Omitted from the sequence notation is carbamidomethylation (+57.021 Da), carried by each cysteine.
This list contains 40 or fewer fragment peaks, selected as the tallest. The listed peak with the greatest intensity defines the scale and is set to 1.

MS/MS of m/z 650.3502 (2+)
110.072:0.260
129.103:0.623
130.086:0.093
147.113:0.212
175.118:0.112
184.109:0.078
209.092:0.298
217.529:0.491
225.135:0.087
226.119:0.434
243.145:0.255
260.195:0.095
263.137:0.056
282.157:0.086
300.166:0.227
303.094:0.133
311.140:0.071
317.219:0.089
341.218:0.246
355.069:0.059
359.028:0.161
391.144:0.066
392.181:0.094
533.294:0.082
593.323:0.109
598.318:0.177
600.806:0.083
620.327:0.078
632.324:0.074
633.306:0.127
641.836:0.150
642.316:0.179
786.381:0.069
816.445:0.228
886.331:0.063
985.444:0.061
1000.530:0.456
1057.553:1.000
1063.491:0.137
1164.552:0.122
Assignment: NKGPSPVSSEGIK (99%)
Molecular formula: C55H94N16O20
Calculated mass: 1298.6830 Da
Mass error: +2.2 ppm
Bonds covered: 9 of 12
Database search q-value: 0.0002
Species: Homo sapiens
Precursor neutral mass: 1298.686 Da
Order taken from the database: P4-S5, P6-V7, S9-E10
Peak labels:
147.113  y1
260.195  y2
317.219  y3
533.294  y5
620.327  y6
816.445  y8
1000.530  y10
1057.553  y11
593.323  y12++
243.145  b2
300.166  b3
129.103  y1-H2O
130.086  y1-NH3
225.135  b2-H2O
226.119  b2-NH3
282.157  b3-H2O
641.836  parent-NH3++

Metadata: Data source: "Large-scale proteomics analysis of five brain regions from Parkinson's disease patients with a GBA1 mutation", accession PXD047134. Organism(s): Homo sapiens. Sample details: material: brain tissue; clinical group: idiopathic Parkinson's disease. Protease for the digest: trypsin. The mass spectrometer used was Q Exactive HF, with HCD as the fragmentation method.